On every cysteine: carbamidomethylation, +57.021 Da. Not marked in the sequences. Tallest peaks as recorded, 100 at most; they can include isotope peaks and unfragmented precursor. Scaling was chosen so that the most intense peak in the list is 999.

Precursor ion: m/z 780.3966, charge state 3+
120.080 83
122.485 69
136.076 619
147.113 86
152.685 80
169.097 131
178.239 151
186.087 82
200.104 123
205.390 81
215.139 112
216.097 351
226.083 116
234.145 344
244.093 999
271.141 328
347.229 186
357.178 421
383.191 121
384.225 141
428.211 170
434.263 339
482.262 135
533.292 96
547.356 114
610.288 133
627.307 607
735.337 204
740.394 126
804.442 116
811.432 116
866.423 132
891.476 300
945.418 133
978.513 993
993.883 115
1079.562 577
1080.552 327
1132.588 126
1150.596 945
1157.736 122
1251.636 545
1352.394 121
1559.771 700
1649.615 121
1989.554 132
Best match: NEIAQAIANYTATSSEQLSLSK [0.99]
Modified residues: none
Theoretical neutral mass: 2338.1652 Da
Share of listed intensity explained: 73%
Cleavages seen: 16 of 21
Source protein: Intersectin-1-like isoform X1 (LOC113491637, A0A7E5V896)
Position in protein: 1010-1031
Measured neutral mass: 2338.168 Da
Order taken from the database: N1-E2, Q5-A6, N9-Y10, E16-L18
Fragment matches:
136.076,Y immonium
147.113,y_1
186.087,internal AN
200.104,internal AQ
216.097,a_2
226.083,b_2-H2O
234.145,y_2
244.093,b_2
271.141,internal AQA
347.229,y_3
357.178,b_3
384.225,internal IAQA
428.211,b_4
434.263,y_4
610.288,b_6-NH3
627.307,b_6
740.394,b_7
804.442,y_7
811.432,b_8
891.476,y_8
978.513,y_9
1079.562,y_10
1132.588,y_11-H2O
1150.596,y_11
1251.636,y_12

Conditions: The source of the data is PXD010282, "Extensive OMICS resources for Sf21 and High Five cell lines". Species in the dataset: Spodoptera frugiperda and Trichoplusia ni. The sample: strain: High Five; material: cells; extract: tryptic peptides, high pH reversed-phase prefractionated; method: MaxQuant Andromeda peak list, HCD FTMS. The proteins were cleaved with trypsin. Processing: isotope clusters collapsed and converted to charge 1; other peaks left as measured.